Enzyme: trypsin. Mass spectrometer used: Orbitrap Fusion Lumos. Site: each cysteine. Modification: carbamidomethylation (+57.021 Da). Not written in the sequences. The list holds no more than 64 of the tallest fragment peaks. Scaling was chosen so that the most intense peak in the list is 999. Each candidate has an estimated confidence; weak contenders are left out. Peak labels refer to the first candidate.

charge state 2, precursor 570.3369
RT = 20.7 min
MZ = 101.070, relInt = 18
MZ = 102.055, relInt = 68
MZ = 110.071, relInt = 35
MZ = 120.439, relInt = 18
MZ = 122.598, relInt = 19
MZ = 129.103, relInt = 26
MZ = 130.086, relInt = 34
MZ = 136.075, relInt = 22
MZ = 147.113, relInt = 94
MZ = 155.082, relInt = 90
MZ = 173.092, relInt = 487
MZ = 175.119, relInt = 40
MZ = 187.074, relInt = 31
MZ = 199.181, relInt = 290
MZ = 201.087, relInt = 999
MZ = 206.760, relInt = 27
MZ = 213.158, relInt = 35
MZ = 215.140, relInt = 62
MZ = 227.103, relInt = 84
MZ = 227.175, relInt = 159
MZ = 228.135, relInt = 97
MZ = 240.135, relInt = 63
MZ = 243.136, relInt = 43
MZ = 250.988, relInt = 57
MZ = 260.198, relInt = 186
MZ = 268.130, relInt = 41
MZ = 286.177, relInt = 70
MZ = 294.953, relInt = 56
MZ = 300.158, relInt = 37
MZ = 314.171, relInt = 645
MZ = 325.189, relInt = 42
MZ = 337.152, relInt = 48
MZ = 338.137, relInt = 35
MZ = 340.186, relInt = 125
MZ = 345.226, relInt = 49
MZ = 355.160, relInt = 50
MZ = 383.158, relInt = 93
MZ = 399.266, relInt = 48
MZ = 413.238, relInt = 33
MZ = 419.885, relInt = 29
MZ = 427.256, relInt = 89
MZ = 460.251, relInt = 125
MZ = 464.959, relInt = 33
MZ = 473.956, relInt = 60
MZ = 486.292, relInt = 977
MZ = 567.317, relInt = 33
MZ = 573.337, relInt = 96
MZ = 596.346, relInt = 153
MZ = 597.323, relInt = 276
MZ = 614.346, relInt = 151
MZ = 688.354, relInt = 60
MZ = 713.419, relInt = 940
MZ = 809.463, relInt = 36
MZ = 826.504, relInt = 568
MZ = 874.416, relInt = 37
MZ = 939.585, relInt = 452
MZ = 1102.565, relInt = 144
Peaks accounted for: {"101.070": "imm. Q", "102.055": "imm. E", "129.103": "y1-H2O", "130.086": "y1-NH3", "147.113": "y1", "173.092": "a2", "199.181": "internal LI-CO", "201.087": "b2", "213.158": "internal IV", "215.140": "internal EL-CO", "227.103": "internal PE", "227.175": "internal LI", "228.135": "internal VQ", "243.136": "internal EL", "260.198": "y2", "286.177": "a3", "314.171": "b3", "325.189": "internal VQP", "337.152": "internal QPE-H2O", "340.186": "internal PEL", "355.160": "internal QPE", "427.256": "b4", "486.292": "y4", "596.346": "y5-H2O", "597.323": "y5-NH3", "614.346": "y5", "713.419": "y6", "826.504": "y7", "939.585": "y8"}
Leading candidate: AELIVQPELK
Certainty: secure
Modifications: none
Elemental formula: C52H90N12O16
Mass error: -0.5 ppm
Share of listed intensity explained: 83%
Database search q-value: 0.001
Residues whose order the peaks leave open: A1-E2, P7-E8